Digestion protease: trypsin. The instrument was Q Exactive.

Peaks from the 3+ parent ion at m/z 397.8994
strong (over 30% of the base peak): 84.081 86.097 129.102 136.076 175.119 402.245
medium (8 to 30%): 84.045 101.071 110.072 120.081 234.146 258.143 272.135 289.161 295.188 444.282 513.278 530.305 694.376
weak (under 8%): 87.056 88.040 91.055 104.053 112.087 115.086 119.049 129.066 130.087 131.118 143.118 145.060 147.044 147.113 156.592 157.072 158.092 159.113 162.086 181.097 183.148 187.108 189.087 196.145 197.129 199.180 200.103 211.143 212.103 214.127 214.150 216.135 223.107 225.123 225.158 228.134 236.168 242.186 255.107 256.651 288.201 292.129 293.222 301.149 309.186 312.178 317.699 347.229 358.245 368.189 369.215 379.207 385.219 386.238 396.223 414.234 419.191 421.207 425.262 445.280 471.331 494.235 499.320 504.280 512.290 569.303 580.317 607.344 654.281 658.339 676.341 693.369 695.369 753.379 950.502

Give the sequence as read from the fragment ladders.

Precursor m/z = 397.8994, charge = 3+, neutral mass = 1190.676 Da.

Stepping through the y ions from the C-terminus, beginning from water plus a proton (19.018):
y1 175.119: +156.101 = R
y2 289.161: +114.042 = N
y3 402.245: +113.084 = L/I
y4 530.305: +128.060 = Q
y5 693.369: +163.064 = Y
y 950.502: +257.133 = maybe A + W, or E + K, or R + T; order not shown
Last y -> MH+ (whole peptide): 241.18 = maybe K + L/I; order not shown

Series: b; read from: N-terminus; start: a proton (1.007):
b2 242.186: +241.179 = maybe K + L/I; order not shown
b4 386.238: +144.052 = maybe G + S; order not shown
b5 499.320: +113.082 = L/I

So far the sequence reads [241.179][144.052]LYQLNR, with masses in place of the unread parts. L is written for L/I.

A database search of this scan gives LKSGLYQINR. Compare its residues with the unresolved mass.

- LK: calculated 241.179, observed 241.179
- SG: calculated 144.053, observed 144.052
Whole peptide: calculated 1190.677 Da, measured 1190.676.

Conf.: almost certain, 98%
Peak assignments:
- Y immonium, 136.08
- L/I immonium, 86.10
- y3, 402.25
- K-NH3 immonium, 84.08
- y1, 175.12
- y4-NH3, 513.28
- y4, 530.31
- y2, 289.16
- y2-NH3, 272.14
- Q-NH3 immonium, 84.05
- Q immonium, 101.07
- internal-SGL, 258.14
- y5, 693.37
- b4, 386.24
- b5, 499.32
- y1-NH3, 158.09
- a4, 358.25
- R-NH3 immonium, 112.09
- internal-SG, 145.06
- y3-NH3, 385.22
- y5-NH3, 676.34
- y4-H2O, 512.29
- b2, 242.19
- internal-SGLY, 421.21
- a5, 471.33
- internal-YQ, 292.13
- internal-KS, 216.14
- b2-NH3, 225.16
- internal-IN, 228.13
- y8, 950.50
- b4-NH3, 369.22
- N immonium, 87.06